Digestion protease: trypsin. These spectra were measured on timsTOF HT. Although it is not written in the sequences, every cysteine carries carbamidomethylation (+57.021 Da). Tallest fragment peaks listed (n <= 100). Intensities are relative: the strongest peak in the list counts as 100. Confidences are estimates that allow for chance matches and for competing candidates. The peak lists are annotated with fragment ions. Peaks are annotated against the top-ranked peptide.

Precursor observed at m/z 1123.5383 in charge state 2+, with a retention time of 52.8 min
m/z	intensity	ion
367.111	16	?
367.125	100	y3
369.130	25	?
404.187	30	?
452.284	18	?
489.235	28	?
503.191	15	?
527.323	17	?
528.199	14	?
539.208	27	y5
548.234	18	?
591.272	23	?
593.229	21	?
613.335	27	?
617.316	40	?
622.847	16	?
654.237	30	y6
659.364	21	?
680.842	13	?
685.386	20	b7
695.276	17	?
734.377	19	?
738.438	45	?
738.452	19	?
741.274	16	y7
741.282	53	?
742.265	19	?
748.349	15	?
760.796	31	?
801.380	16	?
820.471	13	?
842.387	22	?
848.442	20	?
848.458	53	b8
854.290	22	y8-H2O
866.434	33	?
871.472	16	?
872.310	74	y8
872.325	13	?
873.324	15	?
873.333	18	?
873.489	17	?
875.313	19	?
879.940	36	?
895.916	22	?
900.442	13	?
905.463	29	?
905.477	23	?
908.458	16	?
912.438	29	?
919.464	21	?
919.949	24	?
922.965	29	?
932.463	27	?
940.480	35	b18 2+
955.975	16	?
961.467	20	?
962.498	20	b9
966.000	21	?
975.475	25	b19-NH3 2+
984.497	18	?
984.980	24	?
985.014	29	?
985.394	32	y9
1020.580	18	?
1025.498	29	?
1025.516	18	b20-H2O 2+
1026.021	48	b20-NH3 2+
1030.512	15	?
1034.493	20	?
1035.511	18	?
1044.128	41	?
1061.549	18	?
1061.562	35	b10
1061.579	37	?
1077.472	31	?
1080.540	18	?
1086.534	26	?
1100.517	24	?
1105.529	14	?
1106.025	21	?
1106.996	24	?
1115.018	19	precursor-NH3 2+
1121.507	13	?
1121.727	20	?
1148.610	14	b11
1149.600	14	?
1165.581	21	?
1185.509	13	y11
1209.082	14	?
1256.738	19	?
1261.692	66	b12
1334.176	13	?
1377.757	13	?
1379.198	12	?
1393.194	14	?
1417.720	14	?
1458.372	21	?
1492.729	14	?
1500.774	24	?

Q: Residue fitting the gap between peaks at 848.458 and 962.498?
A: The residue mass of asparagine (N) is 114.043, which matches the gap of 114.040.

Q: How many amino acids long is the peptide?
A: It has 21 residues.

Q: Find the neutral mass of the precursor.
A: With 1.00728 as the proton mass, (m/z − 1.00728) × 2 = 2245.062 Da.

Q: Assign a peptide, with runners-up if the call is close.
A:
1. STGKPTLYNVSLIMSDTASTC	near certain, 99%